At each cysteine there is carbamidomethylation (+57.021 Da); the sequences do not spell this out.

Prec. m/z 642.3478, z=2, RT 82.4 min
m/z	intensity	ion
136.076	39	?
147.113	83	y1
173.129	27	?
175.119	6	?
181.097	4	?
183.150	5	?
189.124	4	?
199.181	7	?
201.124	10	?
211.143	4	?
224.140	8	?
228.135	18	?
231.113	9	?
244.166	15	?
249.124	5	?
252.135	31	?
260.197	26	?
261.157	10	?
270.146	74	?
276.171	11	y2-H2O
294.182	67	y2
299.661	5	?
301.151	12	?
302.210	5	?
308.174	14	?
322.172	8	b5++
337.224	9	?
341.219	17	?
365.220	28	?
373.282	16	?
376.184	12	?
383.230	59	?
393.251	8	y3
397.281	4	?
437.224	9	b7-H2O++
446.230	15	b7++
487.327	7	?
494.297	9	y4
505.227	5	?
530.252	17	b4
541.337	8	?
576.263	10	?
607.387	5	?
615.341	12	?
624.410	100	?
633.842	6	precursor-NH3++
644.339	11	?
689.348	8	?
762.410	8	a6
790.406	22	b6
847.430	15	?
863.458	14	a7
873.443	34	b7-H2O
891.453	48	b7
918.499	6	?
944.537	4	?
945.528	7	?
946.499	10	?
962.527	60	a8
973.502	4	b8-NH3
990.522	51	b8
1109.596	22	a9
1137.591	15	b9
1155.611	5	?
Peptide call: RVCNIFTVFK
Conf.: strong
Modified residues: only the fixed ones | Molecular formula: C59H94N16O14S | Mass error: -3.6 ppm | Explained intensity: 42% | Order not shown by the fragments: R1-N4
Likely co-fragmented peptide: SIYKPILEYQLAEDGGK/3 at m/z 642.01, with b2 201.12, y3 261.16, y4 376.18, y5 505.23, y6 576.26, y7 689.35

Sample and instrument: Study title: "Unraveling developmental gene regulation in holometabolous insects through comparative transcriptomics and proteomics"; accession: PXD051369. Species: Bombyx mori. Recorded for this sample: material: whole animal; time: pupa, day 3 post-pupation; stage: pupa. The protein sample was treated with trypsin for digestion. Instrument: Orbitrap Exploris 480; fragmentation: HCD.